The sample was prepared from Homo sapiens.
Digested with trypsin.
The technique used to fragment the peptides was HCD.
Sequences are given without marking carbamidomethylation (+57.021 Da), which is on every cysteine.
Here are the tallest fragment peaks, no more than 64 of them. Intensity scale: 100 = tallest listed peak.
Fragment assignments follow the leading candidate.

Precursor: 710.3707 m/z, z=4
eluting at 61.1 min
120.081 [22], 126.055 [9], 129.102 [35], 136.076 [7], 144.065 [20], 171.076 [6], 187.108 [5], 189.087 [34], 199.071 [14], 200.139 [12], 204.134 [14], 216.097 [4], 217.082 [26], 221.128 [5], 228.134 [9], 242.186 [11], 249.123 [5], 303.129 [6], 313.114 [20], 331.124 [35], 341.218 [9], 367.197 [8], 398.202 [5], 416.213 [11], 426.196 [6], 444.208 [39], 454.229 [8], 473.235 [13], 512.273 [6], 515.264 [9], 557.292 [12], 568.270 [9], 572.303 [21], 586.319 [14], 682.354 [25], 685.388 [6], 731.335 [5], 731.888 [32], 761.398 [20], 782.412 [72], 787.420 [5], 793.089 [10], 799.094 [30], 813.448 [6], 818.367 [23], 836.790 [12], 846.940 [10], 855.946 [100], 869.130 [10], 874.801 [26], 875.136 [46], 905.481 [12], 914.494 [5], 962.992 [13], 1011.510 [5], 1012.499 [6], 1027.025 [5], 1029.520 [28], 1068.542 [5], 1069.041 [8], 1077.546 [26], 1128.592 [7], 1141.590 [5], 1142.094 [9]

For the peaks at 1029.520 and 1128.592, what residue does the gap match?
The residue mass of valine (V) is 99.068, which matches the gap of 99.072.

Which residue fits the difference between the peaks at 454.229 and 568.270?
A difference of 114.041 is observed; it matches asparagine (N), residue mass 114.043.

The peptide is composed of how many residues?
A total of 24 residues.

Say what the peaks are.
120.081	F immonium
129.102	y(1)-18
136.076	Y immonium
187.108	y(2)-17
189.087	a(2)
199.071	b(2)-18
200.139	internal-NL-28
204.134	y(2)
216.097	internal-TN
217.082	b(2)
221.128	internal-FT-28
228.134	internal-NL
242.186	internal-IK
249.123	internal-FT
303.129	a(3)
313.114	b(3)-18
331.124	b(3)
341.218	internal-NLI
367.197	y(3)
416.213	a(4)
426.196	b(4)-18
444.208	b(4)
454.229	y(4)
473.235	internal-KTQD
515.264	b(9)(2+)
557.292	b(5)
568.270	y(5)
682.354	y(11)(2+)
685.388	b(6)
731.335	y(6)
731.888	y(12)(2+)
761.398	y(19)(3+)
782.412	y(13)(2+)
799.094	y(20)(3+)
818.367	y(7)
836.790	y(21)(3+)
846.940	y(14)-18(2+)
855.946	y(14)(2+)
874.801	y(22)(3+)
875.136	y(22)(3+)+i
905.481	y(15)(2+)
914.494	b(8)
962.992	y(16)(2+)
1011.510	b(9)-18
1012.499	b(9)-17
1027.025	y(17)(2+)
1029.520	b(9)
1068.542	y(18)-18(2+)
1069.041	y(18)-17(2+)
1077.546	y(18)(2+)
1128.592	b(10)
1141.590	y(19)(2+)
1142.094	y(19)(2+)+i

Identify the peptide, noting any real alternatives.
{"DTNLIKTQDVFTVIRYISYNSYGK": 0.99}

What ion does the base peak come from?
The peak at m/z 855.946 comes from y(14)(2+), that is, the last 14 residues (FTVIRYISYNSYGK), charge 2+.